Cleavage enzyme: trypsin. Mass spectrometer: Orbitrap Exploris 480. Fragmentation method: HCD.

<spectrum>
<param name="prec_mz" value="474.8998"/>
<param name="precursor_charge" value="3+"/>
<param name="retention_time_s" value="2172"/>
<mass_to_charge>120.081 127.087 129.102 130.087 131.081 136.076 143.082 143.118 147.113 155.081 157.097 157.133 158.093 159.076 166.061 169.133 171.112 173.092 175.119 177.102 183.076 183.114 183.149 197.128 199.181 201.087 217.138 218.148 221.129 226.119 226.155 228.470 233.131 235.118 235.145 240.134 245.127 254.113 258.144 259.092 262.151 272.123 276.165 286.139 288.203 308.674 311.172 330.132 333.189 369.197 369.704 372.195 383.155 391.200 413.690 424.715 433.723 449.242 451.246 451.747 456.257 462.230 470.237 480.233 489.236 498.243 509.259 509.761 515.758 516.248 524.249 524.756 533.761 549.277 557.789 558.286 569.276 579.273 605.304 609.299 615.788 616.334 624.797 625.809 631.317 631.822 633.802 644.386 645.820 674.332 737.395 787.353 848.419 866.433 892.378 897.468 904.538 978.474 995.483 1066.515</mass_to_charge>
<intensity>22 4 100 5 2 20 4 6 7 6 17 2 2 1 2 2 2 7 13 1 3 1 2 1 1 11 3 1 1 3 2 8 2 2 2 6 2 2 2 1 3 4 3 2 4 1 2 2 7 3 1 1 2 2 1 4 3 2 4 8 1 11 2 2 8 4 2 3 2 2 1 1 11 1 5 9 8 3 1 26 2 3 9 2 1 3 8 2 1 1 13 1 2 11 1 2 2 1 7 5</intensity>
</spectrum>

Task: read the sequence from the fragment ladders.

Precursor: m/z 474.8998; charge: 3+; neutral mass: 1421.678 Da.

y series, C-terminal end first, starting from the mass of water plus a proton (19.018):
y1 175.119: +156.101 = R
y2 262.151: +87.032 = S
y3 333.189: +71.038 = A
y4 462.230: +129.041 = E
y5 609.299: +147.069 = F
y6 737.395: +128.096 = K
y7 866.433: +129.038 = E
y8 995.483: +129.050 = E
y9 1066.515: +71.032 = A
Step from the final y ion to the whole peptide (MH+): 356.17 = an unread stretch

Take a proton (1.007) as the start and read the b series from the N-terminus:
b 157.097: +156.090 = a gap, perhaps R, or G + V
b 286.139: +129.042 = E

Given the precursor mass, the b ion at 286.139 and the y ion at 1066.515 break bonds that are 71.04 apart: A

Reading, N- to C-terminus: <156.090>EAAEEKFEASR (unresolved stretches are given as masses).

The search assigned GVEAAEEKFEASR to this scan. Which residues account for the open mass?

- GV: calculated 156.090, observed 156.090
Calculated mass 1421.679 Da; observed 1421.678 Da.

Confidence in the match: 99%
Annotated peaks: 120.081 Imm-F | 129.102 a2 | 131.081 AS-28 internal | 143.082 AA internal | 157.097 b2 | 158.093 y1-17 | 159.076 AS internal | 173.092 EA-28 internal | 175.119 y1 | 183.076 EA-18 internal | 201.087 EA internal | 245.127 y2-17 | 254.113 EAA-18 internal | 258.144 a3 | 259.092 EE internal | 262.151 y2 | 272.123 EAA internal | 286.139 b3 | 330.132 AEE internal | 333.189 y3 | 369.197 y6(2+) | 424.715 y7-18(2+) | 433.723 y7(2+) | 462.230 y4 | 489.236 y8-18(2+) | 498.243 y8(2+) | 524.756 y9-18(2+) | 533.761 y9(2+) | 569.276 y10(2+) | 609.299 y5 | 615.788 b12-18(2+) | 624.797 b12(2+) | 633.802 y11(2+) | 674.332 y12-18(2+) | 737.395 y6 | 848.419 y7-18 | 866.433 y7 | 995.483 y8 | 1066.515 y9